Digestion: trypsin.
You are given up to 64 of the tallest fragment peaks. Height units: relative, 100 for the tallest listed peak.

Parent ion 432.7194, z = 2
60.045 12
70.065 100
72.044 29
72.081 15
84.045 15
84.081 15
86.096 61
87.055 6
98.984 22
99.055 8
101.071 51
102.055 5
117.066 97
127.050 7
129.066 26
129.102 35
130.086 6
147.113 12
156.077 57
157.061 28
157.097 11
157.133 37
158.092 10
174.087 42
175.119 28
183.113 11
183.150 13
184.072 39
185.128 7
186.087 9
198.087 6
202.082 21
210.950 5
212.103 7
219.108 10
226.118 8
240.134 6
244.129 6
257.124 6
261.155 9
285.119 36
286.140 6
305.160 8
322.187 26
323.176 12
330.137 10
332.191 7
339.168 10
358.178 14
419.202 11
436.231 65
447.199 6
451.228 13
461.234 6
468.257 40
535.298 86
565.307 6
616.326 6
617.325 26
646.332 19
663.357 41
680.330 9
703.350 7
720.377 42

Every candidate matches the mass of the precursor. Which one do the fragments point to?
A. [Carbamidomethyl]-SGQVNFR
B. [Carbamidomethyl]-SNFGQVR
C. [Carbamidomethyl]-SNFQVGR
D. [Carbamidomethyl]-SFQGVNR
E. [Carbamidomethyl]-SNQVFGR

A; [Carbamidomethyl]-SGQVNFR. The b and y ions that match come to 8 for A, 2 for B, 2 for C, 2 for D and 2 for E.

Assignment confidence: 0.90
Identified fragments: a1+ = 117.066; y4+ = 535.298; y3+ = 436.231; immonium Q = 101.071; a2+ = 174.087; y6+ = 720.377; y5+ = 663.357; b2-H2O+ = 184.072; y1+ = 175.119; y2+ = 322.187; b2+ = 202.082; y5-NH3+ = 646.332; immonium V = 72.081; immonium Q-NH3 = 84.045; immonium S = 60.045; y3-NH3+ = 419.202; y1-NH3+ = 158.092; b3+ = 330.137; int(GQ) = 186.087; y2-NH3+ = 305.160; y6-NH3+ = 703.350; immonium N = 87.055